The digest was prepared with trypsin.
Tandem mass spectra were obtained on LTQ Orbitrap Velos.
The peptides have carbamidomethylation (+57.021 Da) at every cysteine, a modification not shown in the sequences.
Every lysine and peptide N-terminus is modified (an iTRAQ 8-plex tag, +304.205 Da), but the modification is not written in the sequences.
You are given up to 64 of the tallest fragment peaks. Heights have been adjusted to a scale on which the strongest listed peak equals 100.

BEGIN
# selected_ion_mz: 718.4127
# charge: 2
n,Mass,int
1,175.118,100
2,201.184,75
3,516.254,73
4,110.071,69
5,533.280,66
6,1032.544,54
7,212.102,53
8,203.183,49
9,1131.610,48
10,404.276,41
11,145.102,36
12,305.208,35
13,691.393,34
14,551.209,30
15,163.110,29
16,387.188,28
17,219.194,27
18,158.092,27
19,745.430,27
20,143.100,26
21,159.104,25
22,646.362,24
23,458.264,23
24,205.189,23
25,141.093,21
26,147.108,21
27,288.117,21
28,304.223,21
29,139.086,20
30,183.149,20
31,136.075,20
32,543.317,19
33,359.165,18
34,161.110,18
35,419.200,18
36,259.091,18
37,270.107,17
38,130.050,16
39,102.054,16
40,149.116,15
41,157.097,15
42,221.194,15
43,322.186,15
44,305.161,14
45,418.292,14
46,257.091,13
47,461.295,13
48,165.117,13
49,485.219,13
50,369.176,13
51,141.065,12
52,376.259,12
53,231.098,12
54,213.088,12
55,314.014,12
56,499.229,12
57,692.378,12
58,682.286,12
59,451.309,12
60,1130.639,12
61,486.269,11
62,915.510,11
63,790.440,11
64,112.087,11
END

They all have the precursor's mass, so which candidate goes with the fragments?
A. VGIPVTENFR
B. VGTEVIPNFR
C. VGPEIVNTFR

VGTEVIPNFR, listed as B. Counting the matched b and y ions gives 5 for A, 9 for B and 5 for C.

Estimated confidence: firm
Fragment assignments: immonium E (102.054), immonium R-NH3 (112.087), y1-NH3 (158.092), y1 (175.118), internal GTE-H2O (270.107), internal GTE (288.117), y2-NH3 (305.161), y2 (322.186), internal GTEV (387.188), b1 (404.276), y3-NH3 (419.200), b2 (461.295), y4-NH3 (516.254), y4 (533.280), y5 (646.362), b4 (691.393), y6 (745.430), y9 (1032.544)